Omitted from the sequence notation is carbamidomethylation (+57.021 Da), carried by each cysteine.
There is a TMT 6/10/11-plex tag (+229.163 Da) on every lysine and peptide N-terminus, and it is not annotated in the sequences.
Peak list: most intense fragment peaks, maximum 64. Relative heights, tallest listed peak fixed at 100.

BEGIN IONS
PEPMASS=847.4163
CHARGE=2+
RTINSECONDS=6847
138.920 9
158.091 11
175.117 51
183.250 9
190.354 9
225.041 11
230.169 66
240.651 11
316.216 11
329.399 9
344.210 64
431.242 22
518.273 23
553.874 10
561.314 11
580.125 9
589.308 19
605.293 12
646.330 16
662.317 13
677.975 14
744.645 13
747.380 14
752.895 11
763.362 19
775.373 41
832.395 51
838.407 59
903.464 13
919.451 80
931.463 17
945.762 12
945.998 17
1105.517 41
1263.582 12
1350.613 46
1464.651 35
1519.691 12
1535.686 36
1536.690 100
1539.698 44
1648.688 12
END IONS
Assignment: NSSAGEGVTGGGGATSR
How sure: 99%
Mods: only the fixed ones; Chemical formula: C63[13C]4H113N22[15N]O28; Calculated mass: 1692.8230 Da; Precursor mass error: -2.9 ppm; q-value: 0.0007; Protein: Uncharacterized protein (CHLRE_03g181100v5, A0A2K3DXS8); Residues: 451-467; Taxon: Chlamydomonas reinhardtii; Measured neutral mass: 1692.818 Da
What each peak is:
y1-17 158.091
y1 175.117
tag ion 230.169
a1 316.216
b1 344.210
b2 431.242
b3 518.273
a4 561.314
b4 589.308
y7 605.293
b5 646.330
y8 662.317
a6 747.380
y9 763.362
b6 775.373
b7 832.395
precursor-18(2+) 838.407
a8 903.464
y11 919.451
b8 931.463
y13 1105.517
y15 1263.582
y16 1350.613
b16 1519.691

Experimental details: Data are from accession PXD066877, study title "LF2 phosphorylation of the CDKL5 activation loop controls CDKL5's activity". The sample comes from Chlamydomonas reinhardtii. Recorded for this sample: method: TMT 6-plex, Q Exactive Plus. Protease used: trypsin. The peptide ions were fragmented by HCD.